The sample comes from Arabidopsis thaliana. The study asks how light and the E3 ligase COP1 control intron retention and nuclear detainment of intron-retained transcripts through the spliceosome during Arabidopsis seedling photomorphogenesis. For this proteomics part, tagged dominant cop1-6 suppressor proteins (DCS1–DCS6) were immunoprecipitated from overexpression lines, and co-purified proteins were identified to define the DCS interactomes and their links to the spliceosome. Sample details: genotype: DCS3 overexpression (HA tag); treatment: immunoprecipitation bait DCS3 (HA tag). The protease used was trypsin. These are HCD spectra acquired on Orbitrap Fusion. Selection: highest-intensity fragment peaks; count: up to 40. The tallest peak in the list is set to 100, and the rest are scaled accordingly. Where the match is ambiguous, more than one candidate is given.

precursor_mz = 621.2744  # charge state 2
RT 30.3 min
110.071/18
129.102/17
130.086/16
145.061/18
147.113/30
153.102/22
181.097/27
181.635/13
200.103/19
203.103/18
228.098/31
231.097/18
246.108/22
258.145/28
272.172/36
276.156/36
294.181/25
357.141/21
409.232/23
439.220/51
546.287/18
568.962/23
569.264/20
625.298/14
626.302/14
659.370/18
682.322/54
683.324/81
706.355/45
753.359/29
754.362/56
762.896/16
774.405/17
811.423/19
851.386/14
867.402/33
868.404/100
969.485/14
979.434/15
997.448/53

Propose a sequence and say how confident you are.
SGTENAGWYEK
Conf.: 0.99
Competing matches: none in contention

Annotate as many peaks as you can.
129.102 -> y1-H2O | 130.086 -> y1-NH3 | 145.061 -> b2 | 147.113 -> y1 | 228.098 -> b3-H2O | 246.108 -> b3 | 258.145 -> y2-H2O | 276.156 -> y2 | 357.141 -> b4-H2O | 439.220 -> y3 | 625.298 -> y4 | 682.322 -> y5 | 753.359 -> y6 | 867.402 -> y7